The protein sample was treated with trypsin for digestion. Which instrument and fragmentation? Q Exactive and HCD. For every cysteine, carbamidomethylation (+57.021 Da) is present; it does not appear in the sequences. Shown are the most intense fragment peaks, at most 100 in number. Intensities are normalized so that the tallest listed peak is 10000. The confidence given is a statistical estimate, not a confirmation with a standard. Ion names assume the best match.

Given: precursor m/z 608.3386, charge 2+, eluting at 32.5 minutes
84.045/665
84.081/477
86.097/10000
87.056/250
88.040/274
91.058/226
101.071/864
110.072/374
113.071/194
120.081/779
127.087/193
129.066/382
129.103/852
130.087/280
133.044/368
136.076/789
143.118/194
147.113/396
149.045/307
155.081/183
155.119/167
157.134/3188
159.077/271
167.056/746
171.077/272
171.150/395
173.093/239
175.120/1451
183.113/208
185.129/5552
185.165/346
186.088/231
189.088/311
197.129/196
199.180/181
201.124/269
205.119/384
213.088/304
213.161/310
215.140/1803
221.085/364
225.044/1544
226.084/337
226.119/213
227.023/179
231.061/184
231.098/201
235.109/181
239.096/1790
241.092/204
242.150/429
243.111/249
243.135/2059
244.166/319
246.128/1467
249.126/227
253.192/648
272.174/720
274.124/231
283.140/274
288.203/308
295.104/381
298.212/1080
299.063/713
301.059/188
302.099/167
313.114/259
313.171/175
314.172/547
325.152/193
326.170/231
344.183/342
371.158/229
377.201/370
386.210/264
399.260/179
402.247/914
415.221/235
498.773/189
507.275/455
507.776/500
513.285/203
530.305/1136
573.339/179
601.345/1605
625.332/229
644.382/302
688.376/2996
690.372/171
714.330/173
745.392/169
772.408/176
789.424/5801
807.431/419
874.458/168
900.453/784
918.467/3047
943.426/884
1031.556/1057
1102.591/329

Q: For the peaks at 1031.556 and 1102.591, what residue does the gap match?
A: Gap 71.035: alanine (A), residue mass 71.037.

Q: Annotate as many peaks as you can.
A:
ion	m/z
y1 +R	175.120
y2 +L	288.203
y3 +N	402.247
y4 +Q	530.305
y5 +A	601.345
y6 +S	688.376
y7 +T	789.424
y8 +E	918.467
y9 +L	1031.556
y10 +A	1102.591
b2 +LA	185.129
b3 +L	298.212
y4-NH3	513.285
y7-H2O^2+	386.210
y8-H2O	900.453
y9-H2O^2+	507.275
a2	157.134
int. SA	159.077
int. TS-H2O	171.077
int. TS	189.088
int. ET-H2O	213.088
int. LE-CO	215.140
int. ET	231.098
int. QN	243.111
int. LE	243.135
int. ALE	314.172
int. LET-H2O	326.170
int. LET	344.183
int. ALET	415.221
imm E-H2O	84.045
imm L/I	86.097
imm N	87.056
imm Q	101.071
y9-H2O^2+ 13C	507.776

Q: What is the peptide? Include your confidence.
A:
#1 LALETSAQNLR, 99%

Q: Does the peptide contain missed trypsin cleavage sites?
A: None.

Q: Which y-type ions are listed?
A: y1, y2, y3, y4, y5, y6, y7, y8, y9 and y10.

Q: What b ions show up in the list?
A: b2 and b3.

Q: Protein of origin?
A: Monolignol oxidoreductase AtBBE-like 13 (At1g30760, Q93ZA3, Arabidopsis thaliana), residues 65 to 75 (shared; other genes: 3).